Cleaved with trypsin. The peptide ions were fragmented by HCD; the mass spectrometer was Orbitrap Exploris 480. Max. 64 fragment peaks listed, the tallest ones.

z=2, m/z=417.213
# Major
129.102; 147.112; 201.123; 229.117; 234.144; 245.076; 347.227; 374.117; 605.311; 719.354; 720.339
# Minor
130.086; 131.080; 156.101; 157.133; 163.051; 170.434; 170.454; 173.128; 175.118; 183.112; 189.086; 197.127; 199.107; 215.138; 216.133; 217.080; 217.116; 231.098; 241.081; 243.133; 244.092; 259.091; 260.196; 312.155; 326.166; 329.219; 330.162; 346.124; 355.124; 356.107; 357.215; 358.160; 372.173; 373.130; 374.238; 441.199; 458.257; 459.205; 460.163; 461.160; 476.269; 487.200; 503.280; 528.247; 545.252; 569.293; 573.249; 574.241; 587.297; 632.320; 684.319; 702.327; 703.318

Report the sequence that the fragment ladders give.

The precursor's neutral mass is 832.411 Da, given m/z 417.213 and charge 2+.

Beginning at water plus a proton (19.018), read the y ions from the C-terminus:
y1 147.112: +128.094 = K
y2 234.144: +87.032 = S
y3 347.227: +113.083 = L/I
y4 476.269: +129.042 = E
y5 605.311: +129.042 = E
y6 720.339: +115.028 = D
The gap from the last y ion to the whole peptide (MH+) is 113.08, which corresponds to L/I

The b ions, taken from the N-terminus, build up from a proton (1.007):
b2 229.117: +228.110 = a mass that would fit D + L/I, or E + V, or M + P
b3 358.160: +129.043 = E
b4 487.200: +129.040 = E
Last b ion to MH+ minus water: 328.21 = a gap (residues unknown)

The peptide in the match is IDEEISK, at 832.418 Da by calculation. These steps cannot tell L from I.

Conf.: confident, 99%
Explained peaks: 720.339 -> y6, 374.117 -> int DEE, 234.144 -> y2, 245.076 -> int DE, 605.311 -> y5, 347.227 -> y3, 201.123 -> a2, 129.102 -> y1-H2O, 229.117 -> b2, 147.112 -> y1, 217.080 -> int DE-CO, 476.269 -> y4, 259.091 -> int EE, 587.297 -> y5-H2O, 216.133 -> y2-H2O, 702.327 -> y6-H2O, 487.200 -> b4, 130.086 -> y1-NH3, 356.107 -> int DEE-H2O, 458.257 -> y4-H2O, 459.205 -> a4, 703.318 -> y6-NH3, 241.081 -> int EE-H2O, 372.173 -> int EEI, 243.133 -> int EI, 215.138 -> int EI-CO, 329.219 -> y3-H2O, 330.162 -> a3, 231.098 -> int EE-CO, 358.160 -> b3, 217.116 -> y2-NH3